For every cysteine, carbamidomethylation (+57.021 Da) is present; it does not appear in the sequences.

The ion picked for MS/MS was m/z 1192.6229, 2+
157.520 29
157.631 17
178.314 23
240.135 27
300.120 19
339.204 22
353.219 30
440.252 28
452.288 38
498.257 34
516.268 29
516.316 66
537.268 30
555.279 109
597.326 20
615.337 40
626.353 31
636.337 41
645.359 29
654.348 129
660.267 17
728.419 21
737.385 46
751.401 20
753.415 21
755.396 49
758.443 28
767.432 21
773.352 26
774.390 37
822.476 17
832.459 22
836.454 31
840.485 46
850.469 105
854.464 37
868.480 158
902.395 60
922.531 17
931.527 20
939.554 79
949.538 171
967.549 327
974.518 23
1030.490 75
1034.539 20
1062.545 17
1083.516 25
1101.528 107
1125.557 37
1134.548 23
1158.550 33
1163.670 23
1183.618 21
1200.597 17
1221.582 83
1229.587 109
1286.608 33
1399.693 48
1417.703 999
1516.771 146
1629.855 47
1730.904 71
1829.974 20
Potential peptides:
#1 [Gln->pyro-Glu]-QKLSDVTLVPVSCSELEKAGAGL (confidence 99%)
Modified residues: cyclisation to pyroglutamate on the N-terminus
Elemental formula: C103H174N26O36S
Calculated monoisotopic mass: 2383.2305 Da
Precursor error: +0.3 ppm
Share of listed intensity explained: 74%
Protein: Putative hydrolase DDAH2 (DDAH2, O95865)
Taxon: Homo sapiens
Stretches of unproven order: Q1-K2, P10-V11, S14-E15, K18-A19, G20-L23
Annotated peaks: 240.14 b2, 353.22 b3, 440.25 b4, 516.32 y6, 537.27 b5-H2O, 555.28 b5, 626.35 a6, 636.34 b6-H2O, 645.36 y7, 654.35 b6, 660.27 PVSCSE internal, 737.39 b7-H2O, 755.40 b7, 758.44 y8, 840.49 a8, 850.47 b8-H2O, 868.48 b8, 939.55 a9, 949.54 b9-H2O, 967.55 b9, 974.52 y10, 1034.54 b19 2+, 1134.55 y11, 1163.67 b11, 1183.62 precursor-H2O 2+, 1221.58 y12, 1399.69 y14-H2O, 1417.70 y14, 1516.77 y15, 1629.86 y16, 1730.90 y17, 1829.97 y18

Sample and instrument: The sample derives from Homo sapiens. The sample: method: Orbitrap Fusion Lumos, chymotrypsin digest, EThcD. The proteins underwent chymotrypsin digestion. Fragmentation mode: HCD.